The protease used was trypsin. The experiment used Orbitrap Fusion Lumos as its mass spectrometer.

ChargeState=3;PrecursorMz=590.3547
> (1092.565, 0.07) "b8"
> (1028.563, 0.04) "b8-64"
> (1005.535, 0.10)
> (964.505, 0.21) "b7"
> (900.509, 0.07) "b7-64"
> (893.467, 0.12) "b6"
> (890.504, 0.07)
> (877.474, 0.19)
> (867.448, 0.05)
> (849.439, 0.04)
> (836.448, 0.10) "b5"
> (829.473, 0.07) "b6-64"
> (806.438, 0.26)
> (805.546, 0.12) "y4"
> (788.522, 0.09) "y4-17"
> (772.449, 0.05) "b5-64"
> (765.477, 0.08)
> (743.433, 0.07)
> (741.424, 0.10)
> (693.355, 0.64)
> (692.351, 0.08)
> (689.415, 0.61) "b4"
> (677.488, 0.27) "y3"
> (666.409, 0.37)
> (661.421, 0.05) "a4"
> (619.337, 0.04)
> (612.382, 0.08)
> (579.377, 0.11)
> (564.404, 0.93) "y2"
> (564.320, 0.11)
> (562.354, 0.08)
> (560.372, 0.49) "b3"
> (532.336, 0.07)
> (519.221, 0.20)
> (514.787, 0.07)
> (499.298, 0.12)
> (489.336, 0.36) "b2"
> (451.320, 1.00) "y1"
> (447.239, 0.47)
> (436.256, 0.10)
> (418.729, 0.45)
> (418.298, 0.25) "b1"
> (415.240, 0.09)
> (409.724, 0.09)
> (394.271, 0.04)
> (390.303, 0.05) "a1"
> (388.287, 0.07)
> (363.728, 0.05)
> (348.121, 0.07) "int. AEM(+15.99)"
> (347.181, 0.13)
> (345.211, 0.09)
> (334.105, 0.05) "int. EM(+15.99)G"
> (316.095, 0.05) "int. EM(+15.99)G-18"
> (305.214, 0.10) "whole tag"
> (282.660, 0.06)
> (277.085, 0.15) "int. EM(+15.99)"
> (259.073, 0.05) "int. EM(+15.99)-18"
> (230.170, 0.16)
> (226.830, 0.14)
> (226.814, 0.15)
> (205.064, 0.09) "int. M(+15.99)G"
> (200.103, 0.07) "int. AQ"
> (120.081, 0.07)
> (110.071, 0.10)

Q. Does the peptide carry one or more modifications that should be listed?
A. Yes. Modification(s): a TMTpro tag on the N-terminus, oxidation on M5 and a TMTpro tag on K11.

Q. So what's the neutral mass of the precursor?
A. 1768.042 Da, from (m/z − 1.00728) × 3.

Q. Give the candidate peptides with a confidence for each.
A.
1. (+304.21)-IAAEM(+15.99)GAQIIK(+304.21) [almost certain]
Likely also present: (+304.21)-MQELAQVSQK(+304.21), 3+, precursor 590.67. Ions: 579.38 is y2, 666.41 is y3, 693.36 is b3, 765.48 is y4, 806.44 is b4, 877.47 is b5, 1005.54 is b6